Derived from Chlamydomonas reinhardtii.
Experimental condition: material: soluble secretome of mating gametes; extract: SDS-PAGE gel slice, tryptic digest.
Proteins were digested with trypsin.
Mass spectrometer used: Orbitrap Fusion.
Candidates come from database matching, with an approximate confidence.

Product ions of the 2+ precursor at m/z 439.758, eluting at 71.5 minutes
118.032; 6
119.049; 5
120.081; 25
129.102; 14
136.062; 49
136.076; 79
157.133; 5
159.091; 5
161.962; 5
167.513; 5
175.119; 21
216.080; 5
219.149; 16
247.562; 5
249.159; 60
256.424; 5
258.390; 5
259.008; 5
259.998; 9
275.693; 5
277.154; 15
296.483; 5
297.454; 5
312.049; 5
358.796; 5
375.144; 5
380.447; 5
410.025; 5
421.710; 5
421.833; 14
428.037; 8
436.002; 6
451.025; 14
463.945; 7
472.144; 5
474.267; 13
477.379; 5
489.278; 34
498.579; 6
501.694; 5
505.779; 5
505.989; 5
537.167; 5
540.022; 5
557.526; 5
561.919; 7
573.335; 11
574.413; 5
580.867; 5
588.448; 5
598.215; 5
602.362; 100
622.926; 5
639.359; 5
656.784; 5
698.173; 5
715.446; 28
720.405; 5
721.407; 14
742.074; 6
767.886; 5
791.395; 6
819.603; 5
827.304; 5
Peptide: YLLSNLR (95%)
Mods: none; Chemical formula: C40H67N11O11; Theoretical neutral mass: 877.5022 Da; Intensity explained: 45%; Cleavages seen: 4 of 6; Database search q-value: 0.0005; Taxon: Chlamydomonas reinhardtii; Measured neutral mass: 877.501 Da; Residues the ladder does not order: S4-L6
Fragment matches:
118.032; 6 = ?
119.049; 5 = ?
120.081; 25 = ?
129.102; 14 = ?
136.062; 49 = ?
136.076; 79 = imm. Y
157.133; 5 = ?
159.091; 5 = ?
161.962; 5 = ?
167.513; 5 = ?
175.119; 21 = y1
216.080; 5 = ?
219.149; 16 = ?
247.562; 5 = ?
249.159; 60 = a2
256.424; 5 = ?
258.390; 5 = ?
259.008; 5 = ?
259.998; 9 = ?
275.693; 5 = ?
277.154; 15 = b2
296.483; 5 = ?
297.454; 5 = ?
312.049; 5 = ?
358.796; 5 = ?
375.144; 5 = ?
380.447; 5 = ?
410.025; 5 = ?
421.710; 5 = ?
421.833; 14 = ?
428.037; 8 = ?
436.002; 6 = ?
451.025; 14 = ?
463.945; 7 = ?
472.144; 5 = ?
474.267; 13 = ?
477.379; 5 = ?
489.278; 34 = y4
498.579; 6 = ?
501.694; 5 = ?
505.779; 5 = ?
505.989; 5 = ?
537.167; 5 = ?
540.022; 5 = ?
557.526; 5 = ?
561.919; 7 = ?
573.335; 11 = ?
574.413; 5 = ?
580.867; 5 = ?
588.448; 5 = ?
598.215; 5 = ?
602.362; 100 = y5
622.926; 5 = ?
639.359; 5 = ?
656.784; 5 = ?
698.173; 5 = ?
715.446; 28 = y6
720.405; 5 = ?
721.407; 14 = ?
742.074; 6 = ?
767.886; 5 = ?
791.395; 6 = ?
819.603; 5 = ?
827.304; 5 = ?